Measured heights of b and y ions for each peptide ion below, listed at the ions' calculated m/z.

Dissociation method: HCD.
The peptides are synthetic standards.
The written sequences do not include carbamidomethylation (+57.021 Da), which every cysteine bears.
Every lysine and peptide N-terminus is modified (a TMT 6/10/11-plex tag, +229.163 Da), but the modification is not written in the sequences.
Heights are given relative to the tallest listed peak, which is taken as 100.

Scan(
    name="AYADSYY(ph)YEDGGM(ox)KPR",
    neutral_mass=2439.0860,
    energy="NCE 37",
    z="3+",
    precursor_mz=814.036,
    peaks=[(175.119, 15.0, "y1"), (272.172, 55.0, "y2"), (301.207, 57.0, "b1"), (315.218, 13.0, "y3(2+)"), (417.247, 3.0, "y5(2+)"), (445.758, 63.0, "y6(2+)"), (464.271, 38.0, "b2"), (503.271, 9.0, "y7(2+)"), (535.308, 22.0, "b3"), (629.430, 5.0, "y3"), (649.324, 5.0, "y9(2+)"), (650.335, 100.0, "b4"), (737.367, 43.0, "b5"), (852.371, 3.0, "y11(2+)"), (890.508, 8.0, "y6"), (895.887, 5.0, "y12(2+)"), (900.430, 51.0, "b6"), (988.919, 3.0, "y14(2+)"), (1005.535, 3.0, "y7"), (1133.494, 5.0, "b15(2+)"), (1143.460, 25.0, "b7"), (1306.523, 5.0, "b8"), (1435.566, 4.0, "b9"), (1550.593, 15.0, "b10")]
)

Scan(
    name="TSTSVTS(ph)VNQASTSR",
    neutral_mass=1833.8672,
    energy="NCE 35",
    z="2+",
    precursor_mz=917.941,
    peaks=[(175.119, 68.0, "y1"), (262.151, 27.0, "y2"), (331.218, 90.0, "b1"), (363.199, 18.0, "y3"), (418.250, 60.0, "b2"), (450.231, 30.0, "y4"), (519.298, 51.0, "b3"), (521.268, 38.0, "y5"), (606.330, 94.0, "b4"), (649.326, 22.0, "y6"), (705.398, 100.0, "b5"), (763.369, 44.0, "y7"), (806.446, 36.0, "b6"), (862.438, 76.0, "y8")]
)

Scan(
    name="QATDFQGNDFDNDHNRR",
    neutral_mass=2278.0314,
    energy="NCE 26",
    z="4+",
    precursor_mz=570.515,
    peaks=[(120.081, 29.0, "immonium F"), (175.119, 2.0, "y1"), (291.665, 3.0, "y4(2+)"), (358.229, 4.0, "b1"), (406.200, 8.0, "y6(2+)"), (429.266, 11.0, "b2"), (463.713, 2.0, "y7(2+)"), (496.551, 2.0, "y12(3+)"), (530.314, 10.0, "b3"), (537.247, 12.0, "y8(2+)"), (545.573, 3.0, "y13(3+)"), (582.322, 7.0, "y4"), (594.761, 9.0, "y9(2+)"), (645.341, 65.0, "b4"), (651.782, 12.0, "y10(2+)"), (680.293, 100.0, "y11(2+)"), (744.322, 20.0, "y12(2+)"), (792.409, 15.0, "b5"), (817.856, 7.0, "y13(2+)"), (875.370, 5.0, "y14(2+)"), (920.468, 1.0, "b6")]
)

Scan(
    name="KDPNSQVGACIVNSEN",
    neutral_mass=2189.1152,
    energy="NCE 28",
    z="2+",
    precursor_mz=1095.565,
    peaks=[(133.061, 1.0, "y1"), (262.103, 3.0, "y2"), (349.135, 4.0, "y3"), (463.178, 10.0, "y4"), (562.247, 10.0, "y5"), (587.428, 11.0, "b1"), (642.869, 6.0, "b8(2+)"), (675.331, 3.0, "y6"), (678.388, 12.0, "b9(2+)"), (702.455, 69.0, "b2"), (758.403, 50.0, "b10(2+)"), (814.945, 64.0, "b11(2+)"), (835.361, 6.0, "y7"), (864.479, 100.0, "b12(2+)"), (906.399, 2.0, "y8"), (913.551, 6.0, "b4"), (921.501, 59.0, "b13(2+)"), (963.420, 7.0, "y9"), (965.017, 29.0, "b14(2+)"), (1000.583, 3.0, "b5"), (1029.538, 54.0, "b15(2+)"), (1062.488, 4.0, "y10"), (1128.641, 12.0, "b6"), (1190.547, 1.0, "y11"), (1227.710, 25.0, "b7"), (1284.731, 4.0, "b8"), (1355.768, 11.0, "b9"), (1488.675, 8.0, "y14"), (1515.799, 3.0, "b10"), (1603.702, 1.0, "y15"), (1628.883, 5.0, "b11"), (1727.951, 3.0, "b12")]
)

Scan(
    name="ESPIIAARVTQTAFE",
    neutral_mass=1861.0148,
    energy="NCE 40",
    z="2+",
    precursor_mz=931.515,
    peaks=[(148.060, 5.0, "y1"), (295.129, 18.0, "y2"), (359.213, 100.0, "b1"), (366.166, 1.0, "y3"), (446.245, 54.0, "b2"), (467.214, 1.0, "y4"), (534.324, 13.0, "b8(2+)"), (543.298, 6.0, "b3"), (583.858, 1.0, "b9(2+)"), (634.382, 2.0, "b10(2+)"), (656.382, 54.0, "b4"), (698.411, 5.0, "b11(2+)"), (748.935, 9.0, "b12(2+)"), (769.466, 38.0, "b5"), (784.454, 7.0, "b13(2+)"), (840.503, 18.0, "b6"), (857.988, 2.0, "b14(2+)"), (911.540, 10.0, "b7"), (951.489, 2.0, "y8"), (1022.527, 4.0, "y9"), (1067.641, 1.0, "b8"), (1093.564, 8.0, "y10"), (1206.648, 7.0, "y11"), (1319.732, 3.0, "y12"), (1416.785, 12.0, "y13"), (1503.817, 9.0, "y14")]
)

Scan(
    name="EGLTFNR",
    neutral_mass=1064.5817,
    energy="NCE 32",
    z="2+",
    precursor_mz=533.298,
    peaks=[(175.119, 100.0, "y1"), (289.162, 8.0, "y2"), (359.213, 42.0, "b1"), (416.234, 18.0, "b2"), (436.230, 6.0, "y3"), (529.318, 55.0, "b3"), (537.278, 12.0, "y4"), (630.366, 73.0, "b4"), (650.362, 5.0, "y5"), (707.383, 42.0, "y6"), (777.434, 31.0, "b5"), (891.477, 32.0, "b6")]
)

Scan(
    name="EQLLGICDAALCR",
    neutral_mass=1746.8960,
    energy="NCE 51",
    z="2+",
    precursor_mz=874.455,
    peaks=[(175.119, 42.0, "y1"), (335.150, 9.0, "y2"), (359.213, 100.0, "b1"), (448.234, 3.0, "y3"), (487.271, 98.0, "b2"), (519.271, 3.0, "y4"), (590.308, 17.0, "y5"), (600.355, 45.0, "b3"), (713.440, 20.0, "b4"), (770.461, 34.0, "b5"), (865.365, 1.0, "y7"), (883.545, 2.0, "b6"), (1158.603, 1.0, "b8")]
)